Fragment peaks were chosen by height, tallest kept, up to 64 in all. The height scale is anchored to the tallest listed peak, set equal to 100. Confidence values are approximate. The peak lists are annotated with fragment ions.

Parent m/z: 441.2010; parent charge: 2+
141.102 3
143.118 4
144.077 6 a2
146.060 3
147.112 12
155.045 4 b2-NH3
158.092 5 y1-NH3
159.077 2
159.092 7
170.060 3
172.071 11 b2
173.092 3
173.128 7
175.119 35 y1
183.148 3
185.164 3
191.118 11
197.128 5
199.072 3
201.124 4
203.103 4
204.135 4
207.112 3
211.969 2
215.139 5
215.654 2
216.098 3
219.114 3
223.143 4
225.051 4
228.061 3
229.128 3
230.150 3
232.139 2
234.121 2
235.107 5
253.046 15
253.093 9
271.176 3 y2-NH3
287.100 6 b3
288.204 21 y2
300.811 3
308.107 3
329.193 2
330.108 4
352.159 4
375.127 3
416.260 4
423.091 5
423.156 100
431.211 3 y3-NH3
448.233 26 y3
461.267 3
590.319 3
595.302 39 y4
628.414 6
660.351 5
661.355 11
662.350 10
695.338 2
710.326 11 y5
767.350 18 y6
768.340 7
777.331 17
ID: NGDFC(cam)IR
ID confidence: 0.99
Modified residues: carbamidomethylation on C5
Formula: C36H56N12O12S
Monoisotopic mass: 880.3861 Da
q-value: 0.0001
From protein: Calpain-2 catalytic subunit (Capn2, Q07009)
Order taken from the database: none

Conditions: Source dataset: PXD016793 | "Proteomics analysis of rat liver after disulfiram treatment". The sample comes from Rattus norvegicus. Sample conditions: strain: Sprague-Dawley; material: liver; treatment: disulfiram; dose: 100 mg/kg body weight; medium: standard diet; time: 12 weeks. Peptides were generated by digestion with trypsin. Mass spectrometer: Q Exactive. Fragmentation method: HCD.